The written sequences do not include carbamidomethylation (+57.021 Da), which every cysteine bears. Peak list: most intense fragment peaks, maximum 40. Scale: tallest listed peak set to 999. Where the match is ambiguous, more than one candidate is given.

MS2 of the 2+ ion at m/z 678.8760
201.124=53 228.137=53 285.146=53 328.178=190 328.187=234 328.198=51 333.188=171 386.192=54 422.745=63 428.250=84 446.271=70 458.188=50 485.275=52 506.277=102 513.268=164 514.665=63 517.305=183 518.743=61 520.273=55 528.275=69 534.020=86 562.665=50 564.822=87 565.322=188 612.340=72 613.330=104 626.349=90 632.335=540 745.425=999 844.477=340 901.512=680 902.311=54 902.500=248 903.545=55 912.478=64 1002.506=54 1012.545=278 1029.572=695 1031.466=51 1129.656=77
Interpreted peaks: 333.188 y3 | 446.271 y4 | 517.305 y5 | 632.335 y6 | 745.425 y7 | 844.477 y8 | 422.745 y8^2 | 901.512 y9 | 1029.572 y10 | 564.822 y11^2 | 328.187 b3 | 513.268 b5 | 612.340 b6 | 1012.545 y10-NH3 | 506.277 y10-H2O^2 | 201.124 a2 | 485.275 a5
Match: DLVQGVIDAISAR
Reliability: confident
Error: -2.5 ppm
Share of listed intensity explained: 72%
Bonds covered: 9 of 12
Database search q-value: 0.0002
Protein match: 4-hydroxy-3-methylbut-2-enyl diphosphate reductase (ispH, Q9A345)
Species: Caulobacter vibrioides
Residues the ladder does not order: D1-L2, S11-R13

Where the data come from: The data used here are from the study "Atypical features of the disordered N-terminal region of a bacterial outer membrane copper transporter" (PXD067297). Sample source (organism): Caulobacter vibrioides NA1000. Experimental condition: strain: NA1000; medium: PYE. Digestion enzyme: trypsin. Instrument | timsTOF Pro.